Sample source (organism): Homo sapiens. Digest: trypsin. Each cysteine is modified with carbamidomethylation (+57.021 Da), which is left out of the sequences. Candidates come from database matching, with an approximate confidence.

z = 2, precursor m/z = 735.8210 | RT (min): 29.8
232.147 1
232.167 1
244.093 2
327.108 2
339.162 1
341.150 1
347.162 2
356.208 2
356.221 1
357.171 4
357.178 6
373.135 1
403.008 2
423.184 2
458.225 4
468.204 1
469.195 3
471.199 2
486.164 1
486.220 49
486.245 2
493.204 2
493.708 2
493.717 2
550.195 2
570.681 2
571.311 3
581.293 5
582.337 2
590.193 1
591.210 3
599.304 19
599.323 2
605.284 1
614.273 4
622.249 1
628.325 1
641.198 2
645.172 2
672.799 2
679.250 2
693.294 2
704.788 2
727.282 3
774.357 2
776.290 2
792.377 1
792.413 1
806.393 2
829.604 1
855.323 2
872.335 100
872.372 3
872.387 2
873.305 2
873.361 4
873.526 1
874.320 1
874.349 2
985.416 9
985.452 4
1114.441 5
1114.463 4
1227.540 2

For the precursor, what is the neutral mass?
Mass (neutral) 1469.627 Da, computed as (m/z − 1.00728) × 2.

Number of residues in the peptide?
12 residues long.

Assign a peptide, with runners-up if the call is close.
NELEIPGQY[Phospho]DGR, probability 99%

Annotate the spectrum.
[(244.093, "b2"), (339.162, "b3-H2O"), (347.162, "y3"), (357.178, "b3"), (458.225, "a4"), (468.204, "b4-H2O"), (469.195, "b4-NH3"), (486.220, "b4"), (493.204, "y8^2"), (571.311, "a5"), (581.293, "b5-H2O"), (590.193, "y4"), (599.304, "b5"), (614.273, "y10^2"), (641.198, "int(PGQY[Phospho]D)"), (872.335, "y7"), (985.416, "y8"), (1114.463, "y9"), (1227.540, "y10")]